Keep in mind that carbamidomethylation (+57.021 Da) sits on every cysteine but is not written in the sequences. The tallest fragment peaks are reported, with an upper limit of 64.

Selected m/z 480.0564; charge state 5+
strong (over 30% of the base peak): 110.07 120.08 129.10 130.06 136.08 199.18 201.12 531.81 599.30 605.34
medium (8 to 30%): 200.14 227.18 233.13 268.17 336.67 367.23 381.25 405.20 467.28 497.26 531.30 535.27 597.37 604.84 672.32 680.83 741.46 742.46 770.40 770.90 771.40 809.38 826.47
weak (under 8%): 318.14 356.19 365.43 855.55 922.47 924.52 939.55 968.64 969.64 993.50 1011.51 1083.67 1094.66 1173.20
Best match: NLELKDLLPYGFAIHHAGMTR, probability 90%
Molecular formula: C109H170N30O29S | Monoisotopic mass: 2395.2471 Da | Share of listed intensity explained: 47% | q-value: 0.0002 | Measured neutral mass: 2395.246 Da | Residues the ladder does not order: N1-L7, G11-F12, A17-R21
Matched peaks:
y5	535.27
y6 +H	672.32
y6²⁺	336.67
y7 +H	809.38
y7²⁺	405.20
y8 +I	922.47
y9 +A	993.50
y9²⁺	497.26
y11²⁺ +GF	599.30
y12²⁺ +Y	680.83
b7	826.47
b8 +L	939.55
a2	200.14
LL-CO internal	199.18
LL internal	227.18
PYG internal	318.14
imm H	110.07
imm F	120.08
imm Y	136.08

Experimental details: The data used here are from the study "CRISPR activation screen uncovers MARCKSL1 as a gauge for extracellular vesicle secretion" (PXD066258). Biological source: Homo sapiens. The proteins were cleaved with trypsin. For these spectra the fragmentation method was HCD.